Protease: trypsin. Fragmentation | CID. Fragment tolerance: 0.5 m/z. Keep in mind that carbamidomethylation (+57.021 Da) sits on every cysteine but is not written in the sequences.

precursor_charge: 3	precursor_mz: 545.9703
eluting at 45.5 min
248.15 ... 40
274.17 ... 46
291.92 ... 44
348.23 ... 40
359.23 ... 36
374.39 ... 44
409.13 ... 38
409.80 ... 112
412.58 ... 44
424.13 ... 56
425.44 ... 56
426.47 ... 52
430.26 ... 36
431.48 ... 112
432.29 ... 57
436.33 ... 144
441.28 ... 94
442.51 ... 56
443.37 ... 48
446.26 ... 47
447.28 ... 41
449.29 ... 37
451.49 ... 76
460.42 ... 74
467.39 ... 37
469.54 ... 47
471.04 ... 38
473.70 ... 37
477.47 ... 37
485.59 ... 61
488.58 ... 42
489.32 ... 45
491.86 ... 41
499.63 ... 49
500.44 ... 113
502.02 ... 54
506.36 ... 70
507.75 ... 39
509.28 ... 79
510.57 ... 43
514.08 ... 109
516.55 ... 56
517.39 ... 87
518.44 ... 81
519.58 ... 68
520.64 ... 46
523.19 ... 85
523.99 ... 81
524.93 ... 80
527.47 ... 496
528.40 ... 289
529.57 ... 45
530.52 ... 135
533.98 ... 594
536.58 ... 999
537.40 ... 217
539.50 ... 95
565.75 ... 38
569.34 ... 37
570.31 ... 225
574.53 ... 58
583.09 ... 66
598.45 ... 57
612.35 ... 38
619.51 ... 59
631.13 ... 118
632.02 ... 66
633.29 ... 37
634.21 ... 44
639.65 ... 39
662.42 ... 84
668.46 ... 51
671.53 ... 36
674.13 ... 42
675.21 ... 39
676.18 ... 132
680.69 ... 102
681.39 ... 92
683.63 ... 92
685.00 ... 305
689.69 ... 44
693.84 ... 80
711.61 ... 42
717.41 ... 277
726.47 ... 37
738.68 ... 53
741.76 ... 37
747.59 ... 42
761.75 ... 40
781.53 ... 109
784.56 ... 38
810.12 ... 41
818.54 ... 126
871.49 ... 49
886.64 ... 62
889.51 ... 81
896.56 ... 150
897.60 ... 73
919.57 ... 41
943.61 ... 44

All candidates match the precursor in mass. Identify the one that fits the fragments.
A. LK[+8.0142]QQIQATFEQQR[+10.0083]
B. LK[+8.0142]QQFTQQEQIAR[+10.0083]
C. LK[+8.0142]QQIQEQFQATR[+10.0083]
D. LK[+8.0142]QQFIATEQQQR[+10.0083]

A
b and y ions with a match: 21 for A, 9 for B, 13 for C and 12 for D.

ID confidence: near certain
Peak labels:
m/z 409.80: b7^2 or y6^2
m/z 436.33: y7-18^2
m/z 441.28: y3
m/z 500.44: y8-18^2
m/z 506.36: b4
m/z 533.98: b9^2
m/z 570.31: y4
m/z 619.51: b5
m/z 662.42: b11^2
m/z 685.00: y11-18^2
m/z 693.84: y11^2
m/z 717.41: y5
m/z 747.59: b6
m/z 818.54: b7
m/z 889.51: y7
m/z 919.57: b8